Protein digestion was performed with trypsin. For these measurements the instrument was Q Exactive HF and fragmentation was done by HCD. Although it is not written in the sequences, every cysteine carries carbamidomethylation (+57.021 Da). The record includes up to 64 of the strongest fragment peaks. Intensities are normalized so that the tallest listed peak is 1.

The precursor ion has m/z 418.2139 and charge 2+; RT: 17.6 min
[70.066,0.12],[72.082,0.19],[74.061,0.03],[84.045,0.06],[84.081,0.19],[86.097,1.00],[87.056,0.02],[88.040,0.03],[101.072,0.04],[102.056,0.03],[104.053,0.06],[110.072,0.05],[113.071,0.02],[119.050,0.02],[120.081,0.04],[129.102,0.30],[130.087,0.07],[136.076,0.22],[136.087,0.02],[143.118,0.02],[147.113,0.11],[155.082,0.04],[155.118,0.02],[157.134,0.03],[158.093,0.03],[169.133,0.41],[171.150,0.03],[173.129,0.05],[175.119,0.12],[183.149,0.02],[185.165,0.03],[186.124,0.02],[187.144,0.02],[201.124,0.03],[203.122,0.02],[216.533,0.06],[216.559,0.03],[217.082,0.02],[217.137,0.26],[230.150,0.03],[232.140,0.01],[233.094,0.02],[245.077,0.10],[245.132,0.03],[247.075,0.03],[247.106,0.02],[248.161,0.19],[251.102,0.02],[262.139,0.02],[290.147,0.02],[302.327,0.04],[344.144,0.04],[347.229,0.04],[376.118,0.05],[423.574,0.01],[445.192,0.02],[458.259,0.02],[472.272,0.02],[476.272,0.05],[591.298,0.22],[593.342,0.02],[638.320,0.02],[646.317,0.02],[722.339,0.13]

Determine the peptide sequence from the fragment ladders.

The uncharged mass of the precursor at m/z 418.2139 (2+) is 834.413 Da.

Reading from the C-terminal end, the y series starts at water plus a proton (19.018):
y1 147.113: +128.095 = K
y2 248.161: +101.048 = T
y3 347.229: +99.068 = V
y4 476.272: +129.043 = E
y5 591.298: +115.026 = D
y6 722.339: +131.041 = M
From: last y ion; to: whole peptide (MH+); difference: 113.08 = L/I

Match: LMDEVTK, calculated mass 834.416 Da. Note that the steps do not separate L from I.

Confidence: high
Matched peaks:
  72.082 immonium V
  74.061 immonium T
  84.045 immonium E-18
  84.081 immonium K-17
  86.097 immonium L/I
  88.040 immonium D
  102.056 immonium E
  104.053 immonium M
  129.102 y1-18
  130.087 y1-17
  147.113 y1
  173.129 internal-VT-28
  201.124 internal-VT
  217.082 internal-DE-28
  217.137 a2
  230.150 y2-18
  245.077 internal-DE
  245.132 b2
  247.075 internal-MD
  248.161 y2
  344.144 internal-DEV
  347.229 y3
  376.118 internal-MDE
  445.192 internal-DEVT
  458.259 y4-18
  476.272 y4
  591.298 y5
  722.339 y6